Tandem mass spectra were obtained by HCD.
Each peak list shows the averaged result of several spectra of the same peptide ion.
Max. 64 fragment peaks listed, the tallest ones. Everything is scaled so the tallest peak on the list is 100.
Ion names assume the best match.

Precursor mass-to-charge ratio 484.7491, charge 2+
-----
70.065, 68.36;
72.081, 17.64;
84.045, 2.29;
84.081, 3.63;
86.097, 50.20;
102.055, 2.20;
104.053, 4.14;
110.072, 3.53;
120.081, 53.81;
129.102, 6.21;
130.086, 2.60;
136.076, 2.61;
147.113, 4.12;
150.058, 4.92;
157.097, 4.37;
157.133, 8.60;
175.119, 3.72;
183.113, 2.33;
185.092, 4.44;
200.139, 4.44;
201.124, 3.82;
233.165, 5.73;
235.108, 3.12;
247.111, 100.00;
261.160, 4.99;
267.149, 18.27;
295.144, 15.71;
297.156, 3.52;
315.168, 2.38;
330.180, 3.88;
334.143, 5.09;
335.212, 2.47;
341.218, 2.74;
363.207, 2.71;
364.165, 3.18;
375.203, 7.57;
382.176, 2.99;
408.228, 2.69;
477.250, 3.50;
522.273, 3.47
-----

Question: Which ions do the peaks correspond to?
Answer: 150.058 [y1] | 247.111 [y2] | 334.143 [y3] | 295.144 [b2] | 408.228 [b3] | 522.273 [b4] | 267.149 [a2] | 157.097 [int SP-CO] | 183.113 [int LS-H2O] | 185.092 [int SP] | 201.124 [int LS] | 233.165 [int FL-CO] | 261.160 [int FL] | 297.156 [int NLS-H2O] | 315.168 [int NLS] | 341.218 [int LNL] | 375.203 [int FLN] | 70.065 [immonium P] | 86.097 [immonium L/I] | 104.053 [immonium M] | 120.081 [immonium F]

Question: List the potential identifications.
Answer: FFLNLSPM, secure

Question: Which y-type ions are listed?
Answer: y1, y2 and y3.

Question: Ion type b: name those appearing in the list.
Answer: b2, b3 and b4.